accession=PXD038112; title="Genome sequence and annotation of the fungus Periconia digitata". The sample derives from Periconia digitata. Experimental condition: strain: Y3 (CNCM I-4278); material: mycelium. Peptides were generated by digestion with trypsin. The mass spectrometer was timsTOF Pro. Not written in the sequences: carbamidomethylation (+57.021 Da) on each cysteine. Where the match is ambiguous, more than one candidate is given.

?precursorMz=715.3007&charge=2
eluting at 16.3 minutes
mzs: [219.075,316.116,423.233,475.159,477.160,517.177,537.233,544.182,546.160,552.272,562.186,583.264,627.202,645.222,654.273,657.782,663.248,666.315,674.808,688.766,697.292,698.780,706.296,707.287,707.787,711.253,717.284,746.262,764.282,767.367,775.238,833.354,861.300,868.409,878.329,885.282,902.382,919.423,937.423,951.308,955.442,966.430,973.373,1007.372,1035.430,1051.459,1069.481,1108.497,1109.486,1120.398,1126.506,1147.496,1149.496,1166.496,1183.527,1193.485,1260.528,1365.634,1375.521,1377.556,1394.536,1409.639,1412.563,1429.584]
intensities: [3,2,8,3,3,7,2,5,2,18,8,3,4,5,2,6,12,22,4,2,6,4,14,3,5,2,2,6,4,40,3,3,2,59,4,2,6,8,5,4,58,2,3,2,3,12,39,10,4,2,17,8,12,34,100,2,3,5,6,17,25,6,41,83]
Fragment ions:
219.075,a(2)
423.233,y(3)
475.159,b(5)
544.182,b(6)-H2O
552.272,y(4)
562.186,b(6)
583.264,y(11)-H2O++
645.222,b(7)-H2O
657.782,y(12)++
663.248,b(7)
666.315,y(5)
706.296,p-H2O++
746.262,b(8)-H2O
764.282,b(8)
767.367,y(6)
861.300,b(9)-NH3
868.409,y(7)
878.329,b(9)
937.423,y(8)-H2O
955.442,y(8)
1007.372,b(10)
1051.459,y(9)-H2O
1069.481,y(9)
1108.497,y(10)-H2O
1109.486,y(10)-NH3
1126.506,y(10)
1166.496,y(11)-NH3
1183.527,y(11)
1429.584,p
Match: DMGGNSTTNEFTR, very high
Monoisotopic mass: 1428.5940 Da
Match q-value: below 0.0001
Species: Periconia digitata
Precursor neutral mass: 1428.587 Da